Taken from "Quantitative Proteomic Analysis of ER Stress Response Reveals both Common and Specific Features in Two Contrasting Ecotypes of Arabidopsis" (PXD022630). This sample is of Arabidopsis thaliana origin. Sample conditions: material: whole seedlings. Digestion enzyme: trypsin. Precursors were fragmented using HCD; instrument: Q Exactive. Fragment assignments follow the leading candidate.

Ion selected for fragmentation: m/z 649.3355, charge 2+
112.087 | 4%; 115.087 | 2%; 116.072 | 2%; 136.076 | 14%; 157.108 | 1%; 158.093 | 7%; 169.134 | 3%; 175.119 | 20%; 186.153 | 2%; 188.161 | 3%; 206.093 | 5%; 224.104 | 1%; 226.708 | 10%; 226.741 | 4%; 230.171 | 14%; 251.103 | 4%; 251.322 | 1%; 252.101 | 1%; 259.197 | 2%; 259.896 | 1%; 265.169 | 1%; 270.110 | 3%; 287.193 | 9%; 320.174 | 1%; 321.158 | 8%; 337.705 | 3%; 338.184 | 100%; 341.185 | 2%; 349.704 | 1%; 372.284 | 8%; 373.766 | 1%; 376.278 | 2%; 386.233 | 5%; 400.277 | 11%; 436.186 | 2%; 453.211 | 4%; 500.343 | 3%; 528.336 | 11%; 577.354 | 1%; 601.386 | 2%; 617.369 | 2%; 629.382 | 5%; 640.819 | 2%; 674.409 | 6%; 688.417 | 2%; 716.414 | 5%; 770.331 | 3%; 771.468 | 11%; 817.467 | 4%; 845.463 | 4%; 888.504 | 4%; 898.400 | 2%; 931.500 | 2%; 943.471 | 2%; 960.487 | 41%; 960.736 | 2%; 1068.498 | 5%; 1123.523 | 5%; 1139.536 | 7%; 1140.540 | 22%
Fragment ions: 175.119 = y1, 338.184 = y2, 453.211 = y3, 770.331 = y6, 898.400 = y7, 287.193 = b1, 400.277 = b2, 528.336 = b3, 629.382 = b4, 716.414 = b5, 845.463 = b6, 960.487 = b7, 157.108 = y1-18, 158.093 = y1-17, 320.174 = y2-18, 321.158 = y2-17, 436.186 = y3-17, 259.197 = a1, 372.284 = a2, 500.343 = a3, 601.386 = a4, 688.417 = a5, 817.467 = a6, 640.819 = p-17^2+, 112.087 = imm R-17, 136.076 = imm Y, 230.171 = tag ion
Rank 1: (tmt)-GIQTSEDYR, probability 90%
Formula: C52[13C]4H89N14[15N]O20
Calculated mass: 1296.6513 Da
Observed mass: 1296.656 Da